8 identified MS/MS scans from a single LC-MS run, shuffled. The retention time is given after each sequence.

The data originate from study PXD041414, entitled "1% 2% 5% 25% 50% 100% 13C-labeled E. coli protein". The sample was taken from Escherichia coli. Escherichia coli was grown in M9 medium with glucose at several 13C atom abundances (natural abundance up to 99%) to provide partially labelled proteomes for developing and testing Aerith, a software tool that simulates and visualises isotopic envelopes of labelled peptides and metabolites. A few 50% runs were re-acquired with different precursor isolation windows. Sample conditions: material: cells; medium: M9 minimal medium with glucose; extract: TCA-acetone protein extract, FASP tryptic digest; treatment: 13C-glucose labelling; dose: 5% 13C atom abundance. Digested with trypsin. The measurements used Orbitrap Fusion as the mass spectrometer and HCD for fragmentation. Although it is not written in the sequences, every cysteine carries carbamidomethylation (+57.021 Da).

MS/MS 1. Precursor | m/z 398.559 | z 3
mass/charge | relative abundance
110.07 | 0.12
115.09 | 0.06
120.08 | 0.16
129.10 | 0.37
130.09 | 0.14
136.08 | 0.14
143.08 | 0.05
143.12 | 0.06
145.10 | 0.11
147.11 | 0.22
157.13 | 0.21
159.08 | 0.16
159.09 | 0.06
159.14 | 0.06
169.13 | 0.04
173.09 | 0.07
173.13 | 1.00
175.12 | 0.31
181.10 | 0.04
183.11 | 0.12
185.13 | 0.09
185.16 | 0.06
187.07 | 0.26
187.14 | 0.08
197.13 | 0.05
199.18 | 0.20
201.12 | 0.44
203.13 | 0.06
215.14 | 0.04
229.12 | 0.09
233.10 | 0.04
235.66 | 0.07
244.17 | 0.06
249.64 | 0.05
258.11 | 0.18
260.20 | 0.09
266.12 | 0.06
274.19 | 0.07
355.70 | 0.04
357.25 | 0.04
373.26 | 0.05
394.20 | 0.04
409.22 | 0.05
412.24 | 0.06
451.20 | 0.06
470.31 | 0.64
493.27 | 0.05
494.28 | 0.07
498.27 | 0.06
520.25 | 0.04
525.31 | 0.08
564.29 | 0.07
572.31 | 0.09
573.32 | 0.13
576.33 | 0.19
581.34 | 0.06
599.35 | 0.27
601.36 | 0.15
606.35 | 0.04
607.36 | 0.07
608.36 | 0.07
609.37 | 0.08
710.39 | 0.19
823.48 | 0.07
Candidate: LDAALGQHQIK, probability 99%
Labelled peaks: [(147.11, "y1"), (260.20, "y2"), (525.31, "y4"), (710.39, "y6"), (355.70, "y6(2+)"), (823.48, "y7"), (412.24, "y7(2+)"), (229.12, "b2"), (129.10, "y1-H2O"), (130.09, "y1-NH3"), (201.12, "a2"), (110.07, "immonium H")]
tR = 16.9 min

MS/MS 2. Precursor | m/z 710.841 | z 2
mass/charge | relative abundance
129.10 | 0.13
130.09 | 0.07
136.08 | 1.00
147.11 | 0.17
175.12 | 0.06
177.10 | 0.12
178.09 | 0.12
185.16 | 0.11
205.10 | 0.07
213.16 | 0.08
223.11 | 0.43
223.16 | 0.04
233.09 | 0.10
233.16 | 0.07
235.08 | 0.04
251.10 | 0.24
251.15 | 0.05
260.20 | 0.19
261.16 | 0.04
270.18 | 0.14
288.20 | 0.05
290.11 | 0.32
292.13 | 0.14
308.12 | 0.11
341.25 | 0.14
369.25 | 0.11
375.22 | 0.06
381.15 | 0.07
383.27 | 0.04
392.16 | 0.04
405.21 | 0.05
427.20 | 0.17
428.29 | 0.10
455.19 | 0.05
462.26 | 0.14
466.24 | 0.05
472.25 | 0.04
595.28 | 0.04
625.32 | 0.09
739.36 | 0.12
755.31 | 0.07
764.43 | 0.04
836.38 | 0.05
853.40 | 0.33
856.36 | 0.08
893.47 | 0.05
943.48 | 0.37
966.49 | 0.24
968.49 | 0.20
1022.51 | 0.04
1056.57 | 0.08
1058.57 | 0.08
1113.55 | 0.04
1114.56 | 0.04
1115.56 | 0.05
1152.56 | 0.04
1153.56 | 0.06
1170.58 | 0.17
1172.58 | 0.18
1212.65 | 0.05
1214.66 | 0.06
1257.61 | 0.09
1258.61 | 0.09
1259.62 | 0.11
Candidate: YSGFLNNYSDLK, probability 99%
Labelled peaks: [(147.11, "y1"), (260.20, "y2"), (375.22, "y3"), (462.26, "y4"), (625.32, "y5"), (739.36, "y6"), (853.40, "y7"), (966.49, "y8"), (1113.55, "y9"), (1170.58, "y10"), (1257.61, "y11"), (251.10, "b2"), (308.12, "b3"), (455.19, "b4"), (129.10, "y1-H2O"), (130.09, "y1-NH3"), (836.38, "y7-NH3"), (1152.56, "y10-H2O"), (233.09, "b2-H2O"), (290.11, "b3-H2O"), (223.11, "a2"), (427.20, "a4"), (177.10, "GF-CO internal"), (205.10, "GF internal"), (233.16, "FL-CO internal"), (261.16, "FL internal"), (292.13, "SGF internal"), (392.16, "NNY internal"), (405.21, "SGFL internal"), (136.08, "immonium Y"), (1114.56, "y9+i"), (1115.56, "y9+2i"), (1153.56, "y10-H2O+i"), (1258.61, "y11+i"), (1259.62, "y11+2i")]
tR = 51.8 min

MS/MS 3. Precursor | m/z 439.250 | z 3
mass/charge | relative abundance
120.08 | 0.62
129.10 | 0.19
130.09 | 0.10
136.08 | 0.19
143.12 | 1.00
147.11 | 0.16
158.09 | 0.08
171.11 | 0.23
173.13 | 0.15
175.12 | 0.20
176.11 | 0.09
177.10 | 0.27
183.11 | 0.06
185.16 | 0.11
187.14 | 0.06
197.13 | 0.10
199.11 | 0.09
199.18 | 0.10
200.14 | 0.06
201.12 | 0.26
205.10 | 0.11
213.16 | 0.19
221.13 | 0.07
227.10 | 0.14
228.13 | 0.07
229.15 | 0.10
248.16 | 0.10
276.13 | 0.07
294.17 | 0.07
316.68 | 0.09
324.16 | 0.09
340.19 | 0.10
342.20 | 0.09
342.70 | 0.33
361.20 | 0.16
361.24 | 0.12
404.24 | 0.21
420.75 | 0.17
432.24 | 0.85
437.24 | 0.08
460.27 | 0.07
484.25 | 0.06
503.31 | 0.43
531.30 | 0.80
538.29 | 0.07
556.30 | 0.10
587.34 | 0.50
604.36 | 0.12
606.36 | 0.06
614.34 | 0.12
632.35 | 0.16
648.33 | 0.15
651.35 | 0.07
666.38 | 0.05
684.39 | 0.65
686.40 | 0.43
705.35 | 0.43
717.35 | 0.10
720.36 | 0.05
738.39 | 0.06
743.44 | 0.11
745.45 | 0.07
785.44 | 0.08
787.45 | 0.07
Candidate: RGFAVTPPELTK, probability 99%
Labelled peaks: [(147.11, "y1"), (248.16, "y2"), (361.24, "y3"), (587.34, "y5"), (294.17, "y5(2+)"), (684.39, "y6"), (342.70, "y6(2+)"), (785.44, "y7"), (361.20, "b3"), (432.24, "b4"), (531.30, "b5"), (632.35, "b6"), (316.68, "b6(2+)"), (129.10, "y1-H2O"), (130.09, "y1-NH3"), (666.38, "y6-H2O"), (614.34, "b6-H2O"), (404.24, "a4"), (503.31, "a5"), (604.36, "a6"), (143.12, "AV-CO internal"), (171.11, "AV internal"), (173.13, "VT-CO internal"), (177.10, "GF-CO internal"), (183.11, "VT-H2O internal"), (199.11, "TP internal"), (201.12, "VT internal"), (205.10, "GF internal"), (227.10, "PE internal"), (276.13, "GFA internal"), (324.16, "PPE internal"), (340.19, "PEL internal"), (437.24, "PPEL internal"), (538.29, "PPELT internal"), (120.08, "immonium F")]
tR = 35.4 min

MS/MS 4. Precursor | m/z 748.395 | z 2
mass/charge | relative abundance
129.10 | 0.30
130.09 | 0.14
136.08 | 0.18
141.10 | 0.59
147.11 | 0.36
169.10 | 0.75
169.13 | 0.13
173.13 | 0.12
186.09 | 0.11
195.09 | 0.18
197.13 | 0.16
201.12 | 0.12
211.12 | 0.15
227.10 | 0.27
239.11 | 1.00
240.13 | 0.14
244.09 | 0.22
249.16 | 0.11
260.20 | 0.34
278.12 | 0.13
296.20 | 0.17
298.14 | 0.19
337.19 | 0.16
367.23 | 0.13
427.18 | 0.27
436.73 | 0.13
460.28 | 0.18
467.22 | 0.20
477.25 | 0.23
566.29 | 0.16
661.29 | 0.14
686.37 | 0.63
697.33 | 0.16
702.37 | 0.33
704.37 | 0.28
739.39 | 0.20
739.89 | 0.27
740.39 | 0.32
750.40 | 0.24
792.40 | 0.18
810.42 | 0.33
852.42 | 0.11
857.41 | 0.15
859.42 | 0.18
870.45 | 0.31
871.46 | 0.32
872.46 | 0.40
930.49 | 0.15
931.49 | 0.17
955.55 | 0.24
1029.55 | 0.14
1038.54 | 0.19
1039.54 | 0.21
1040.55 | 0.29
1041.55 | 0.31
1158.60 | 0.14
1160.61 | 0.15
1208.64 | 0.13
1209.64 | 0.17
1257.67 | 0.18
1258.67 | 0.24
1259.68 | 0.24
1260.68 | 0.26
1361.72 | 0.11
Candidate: HTVEVMIPEAEIK, probability 99%
Labelled peaks: [(147.11, "y1"), (260.20, "y2"), (460.28, "y4"), (686.37, "y6"), (930.49, "y8"), (1158.60, "y10"), (1257.67, "y11"), (239.11, "b2"), (467.22, "b4"), (566.29, "b5"), (697.33, "b6"), (810.42, "b7"), (129.10, "y1-H2O"), (130.09, "y1-NH3"), (792.40, "b7-H2O"), (211.12, "a2"), (739.39, "precursor-H2O(2+)"), (298.14, "PEA internal"), (427.18, "PEAE internal"), (739.89, "precursor-H2O(2+)+i"), (740.39, "precursor-H2O(2+)+2i"), (931.49, "y8+i"), (1258.67, "y11+i"), (1259.68, "y11+2i"), (1260.68, "y11+3i")]
tR = 42.7 min

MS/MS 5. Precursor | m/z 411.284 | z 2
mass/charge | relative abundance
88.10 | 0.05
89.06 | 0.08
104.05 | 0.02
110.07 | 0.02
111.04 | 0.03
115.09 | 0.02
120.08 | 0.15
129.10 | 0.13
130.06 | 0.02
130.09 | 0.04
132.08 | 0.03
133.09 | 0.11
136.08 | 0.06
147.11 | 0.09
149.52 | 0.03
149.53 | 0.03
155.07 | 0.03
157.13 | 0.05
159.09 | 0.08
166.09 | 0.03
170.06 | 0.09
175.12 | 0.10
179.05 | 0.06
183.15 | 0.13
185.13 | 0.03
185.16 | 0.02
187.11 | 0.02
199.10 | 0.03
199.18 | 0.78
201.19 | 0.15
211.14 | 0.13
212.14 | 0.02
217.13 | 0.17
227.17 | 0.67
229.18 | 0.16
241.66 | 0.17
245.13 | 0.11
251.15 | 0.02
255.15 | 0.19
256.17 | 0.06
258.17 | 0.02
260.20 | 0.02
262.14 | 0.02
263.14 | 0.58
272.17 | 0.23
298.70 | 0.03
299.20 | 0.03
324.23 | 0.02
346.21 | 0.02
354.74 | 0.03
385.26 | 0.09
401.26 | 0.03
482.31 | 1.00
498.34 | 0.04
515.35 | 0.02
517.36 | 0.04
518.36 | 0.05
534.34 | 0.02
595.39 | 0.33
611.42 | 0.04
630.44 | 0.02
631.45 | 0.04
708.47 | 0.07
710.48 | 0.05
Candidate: LLLPIPR, probability 99%
Labelled peaks: [(175.12, "y1"), (272.17, "y2"), (385.26, "y3"), (482.31, "y4"), (241.66, "y4(2+)"), (595.39, "y5"), (708.47, "y6"), (354.74, "y6(2+)"), (227.17, "b2"), (255.15, "y2-NH3"), (199.18, "a2"), (183.15, "LP-CO internal"), (211.14, "LP internal"), (324.23, "LLP internal")]
tR = 52.1 min

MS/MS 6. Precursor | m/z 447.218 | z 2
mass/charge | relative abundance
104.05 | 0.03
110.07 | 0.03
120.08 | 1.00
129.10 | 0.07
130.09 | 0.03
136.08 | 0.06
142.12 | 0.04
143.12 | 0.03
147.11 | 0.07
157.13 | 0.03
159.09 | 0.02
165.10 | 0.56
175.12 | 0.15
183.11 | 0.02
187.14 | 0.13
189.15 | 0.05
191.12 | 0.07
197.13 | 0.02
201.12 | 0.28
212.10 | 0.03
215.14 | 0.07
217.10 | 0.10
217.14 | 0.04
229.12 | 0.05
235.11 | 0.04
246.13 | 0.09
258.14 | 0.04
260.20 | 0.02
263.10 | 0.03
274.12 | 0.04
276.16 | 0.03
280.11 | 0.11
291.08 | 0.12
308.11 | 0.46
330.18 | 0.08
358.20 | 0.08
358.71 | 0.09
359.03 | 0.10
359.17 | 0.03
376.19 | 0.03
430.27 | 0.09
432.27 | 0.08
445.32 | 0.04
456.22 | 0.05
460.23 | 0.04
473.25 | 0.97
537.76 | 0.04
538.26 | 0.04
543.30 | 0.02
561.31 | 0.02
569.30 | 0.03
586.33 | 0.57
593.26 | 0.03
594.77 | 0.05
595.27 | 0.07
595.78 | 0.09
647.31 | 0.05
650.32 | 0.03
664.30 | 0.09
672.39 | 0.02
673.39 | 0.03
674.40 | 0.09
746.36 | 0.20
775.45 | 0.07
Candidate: FCLPNSR, probability 99%
Labelled peaks: [(175.12, "y1"), (376.19, "y3"), (473.25, "y4"), (586.33, "y5"), (746.36, "y6"), (308.11, "b2"), (359.17, "y3-NH3"), (456.22, "y4-NH3"), (569.30, "y5-NH3"), (280.11, "a2"), (212.10, "PN internal"), (246.13, "CL-CO internal"), (274.12, "CL internal"), (120.08, "immonium F")]
tR = 22.6 min

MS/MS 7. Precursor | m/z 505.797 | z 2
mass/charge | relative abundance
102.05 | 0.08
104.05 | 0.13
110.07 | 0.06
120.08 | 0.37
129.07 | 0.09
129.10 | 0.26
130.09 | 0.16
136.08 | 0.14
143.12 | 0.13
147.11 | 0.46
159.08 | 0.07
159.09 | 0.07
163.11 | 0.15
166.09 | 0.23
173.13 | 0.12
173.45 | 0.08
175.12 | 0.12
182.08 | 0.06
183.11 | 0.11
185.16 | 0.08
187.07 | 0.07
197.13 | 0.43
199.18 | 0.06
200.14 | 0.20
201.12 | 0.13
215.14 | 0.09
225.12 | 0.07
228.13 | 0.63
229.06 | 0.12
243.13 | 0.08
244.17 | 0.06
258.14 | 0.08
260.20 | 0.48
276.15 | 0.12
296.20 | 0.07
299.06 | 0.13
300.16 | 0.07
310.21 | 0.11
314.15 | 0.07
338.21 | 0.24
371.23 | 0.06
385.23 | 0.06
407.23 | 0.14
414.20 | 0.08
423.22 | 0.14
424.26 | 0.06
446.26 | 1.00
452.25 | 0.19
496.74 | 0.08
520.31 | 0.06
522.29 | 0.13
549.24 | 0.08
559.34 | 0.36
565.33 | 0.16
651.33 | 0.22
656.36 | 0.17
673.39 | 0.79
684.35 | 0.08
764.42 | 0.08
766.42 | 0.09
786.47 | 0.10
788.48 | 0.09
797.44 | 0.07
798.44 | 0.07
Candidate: [Gln->pyro-Glu]-QIINIGELK, probability 99%
Labelled peaks: [(147.11, "y1"), (260.20, "y2"), (446.26, "y4"), (559.34, "y5"), (673.39, "y6"), (786.47, "y7"), (225.12, "b2"), (338.21, "b3"), (452.25, "b4"), (565.33, "b5"), (129.10, "y1-H2O"), (130.09, "y1-NH3"), (371.23, "y3-H2O"), (656.36, "y6-NH3"), (385.23, "y7-NH3(2+)"), (197.13, "a2"), (310.21, "a3"), (424.26, "a4"), (159.08, "GE-CO internal"), (187.07, "GE internal"), (200.14, "IN-CO internal"), (215.14, "EL-CO internal"), (228.13, "IN internal"), (243.13, "EL internal"), (300.16, "IGE internal"), (414.20, "NIGE internal"), (102.05, "immonium E")]
tR = 72.1 min

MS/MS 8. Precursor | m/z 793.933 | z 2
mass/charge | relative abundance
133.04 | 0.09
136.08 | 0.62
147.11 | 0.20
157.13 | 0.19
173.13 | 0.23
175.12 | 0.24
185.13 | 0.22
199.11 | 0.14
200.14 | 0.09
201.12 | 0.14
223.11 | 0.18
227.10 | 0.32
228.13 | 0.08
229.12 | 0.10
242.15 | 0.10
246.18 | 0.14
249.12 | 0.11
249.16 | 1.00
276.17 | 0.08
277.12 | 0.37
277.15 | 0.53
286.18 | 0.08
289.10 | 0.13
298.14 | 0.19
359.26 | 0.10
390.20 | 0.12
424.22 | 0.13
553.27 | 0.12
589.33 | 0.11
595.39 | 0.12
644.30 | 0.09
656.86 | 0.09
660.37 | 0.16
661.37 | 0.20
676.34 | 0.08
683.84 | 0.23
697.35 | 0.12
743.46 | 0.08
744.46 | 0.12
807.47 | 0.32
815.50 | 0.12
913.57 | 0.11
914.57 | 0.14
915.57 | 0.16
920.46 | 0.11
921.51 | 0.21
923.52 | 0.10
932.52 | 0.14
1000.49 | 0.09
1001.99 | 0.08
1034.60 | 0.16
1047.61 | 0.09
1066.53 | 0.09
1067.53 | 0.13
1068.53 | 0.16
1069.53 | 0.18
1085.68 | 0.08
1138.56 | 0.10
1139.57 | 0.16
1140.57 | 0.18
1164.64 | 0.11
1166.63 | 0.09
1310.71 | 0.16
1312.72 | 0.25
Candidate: YIFELNPDHVLVK, probability 99%
Labelled peaks: [(147.11, "y1"), (246.18, "y2"), (359.26, "y3"), (595.39, "y5"), (807.47, "y7"), (921.51, "y8"), (1034.60, "y9"), (1310.71, "y11"), (277.15, "b2"), (424.22, "b3"), (553.27, "b4"), (249.16, "a2"), (390.20, "IFE internal"), (661.37, "PDHVLV internal"), (136.08, "immonium Y")]
tR = 63.9 min